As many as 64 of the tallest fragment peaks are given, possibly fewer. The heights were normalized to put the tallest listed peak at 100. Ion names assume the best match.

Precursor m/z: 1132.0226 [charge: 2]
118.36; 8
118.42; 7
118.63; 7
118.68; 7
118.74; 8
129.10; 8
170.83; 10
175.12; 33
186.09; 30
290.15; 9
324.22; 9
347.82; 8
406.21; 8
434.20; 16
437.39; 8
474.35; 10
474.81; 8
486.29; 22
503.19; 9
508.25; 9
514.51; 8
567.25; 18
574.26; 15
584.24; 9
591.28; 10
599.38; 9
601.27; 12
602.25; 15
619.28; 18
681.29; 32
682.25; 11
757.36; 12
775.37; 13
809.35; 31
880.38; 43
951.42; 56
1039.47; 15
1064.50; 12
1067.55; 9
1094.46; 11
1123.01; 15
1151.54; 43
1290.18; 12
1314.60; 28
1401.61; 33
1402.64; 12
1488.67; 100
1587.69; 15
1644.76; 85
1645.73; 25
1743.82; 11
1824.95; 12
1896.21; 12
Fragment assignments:
175.12: y1 +R
290.15: y2 +D
567.25: y4 +NY
681.29: y5 +N
809.35: y6 +Q
880.38: y7 +A
951.42: y8 +A
1064.50: y9 +L
1151.54: y10 +S
1314.60: y11 +Y
1488.67: y13 +SS
1644.76: y15 +GV
1743.82: y16 +V
1039.47: y20^2+
186.09: b2 +GQ
619.28: b7
775.37: b9 +GV
503.19: b6-17
601.27: b7-18
602.25: b7-17
757.36: b9-18
591.28: a7
1123.01: p-18^2+
Putative IDs:
  GQYGGGVGVSSYSLAAQNNYDR: 0.99
Formula: C96H143N29O35
Precursor mass error: +0.2 ppm
Explained intensity: 65%
Backbone bonds with an ion: 14 of 21
Precursor neutral mass: 2262.031 Da
Residues the ladder does not order: G1-Q2, Y3-G6, G8-V9, N19-Y20

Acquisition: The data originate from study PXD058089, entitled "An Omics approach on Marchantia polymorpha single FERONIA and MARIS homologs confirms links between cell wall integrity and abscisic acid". Sample: Marchantia polymorpha. Experimental condition: run type: fraction series; material: thallus with rhizoids; pooled conditions: Tak-1, Tak-2, Mpfer-1, Mpmri-1; extract: strong cation exchange fractionation; fraction: SCX fraction 7. Proteins were cut into peptides with trypsin. Instrument = Q Exactive Plus; fragmentation = HCD.